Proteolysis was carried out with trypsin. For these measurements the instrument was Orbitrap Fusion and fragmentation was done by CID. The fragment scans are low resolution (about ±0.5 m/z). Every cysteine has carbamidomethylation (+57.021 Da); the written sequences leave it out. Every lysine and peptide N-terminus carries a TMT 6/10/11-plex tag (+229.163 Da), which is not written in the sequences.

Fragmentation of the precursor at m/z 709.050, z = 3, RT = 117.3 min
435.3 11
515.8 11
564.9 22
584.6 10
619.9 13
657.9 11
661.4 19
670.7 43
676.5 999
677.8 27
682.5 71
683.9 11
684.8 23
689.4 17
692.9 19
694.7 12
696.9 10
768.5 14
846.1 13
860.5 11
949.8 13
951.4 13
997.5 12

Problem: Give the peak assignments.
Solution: 564.9 [b6^2] | 676.5 [prec-H3PO4^3]

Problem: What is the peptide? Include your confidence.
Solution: KGS[Phospho]FGLHAQPEFLR
Confidence: almost certain

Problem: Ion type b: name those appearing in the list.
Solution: b6.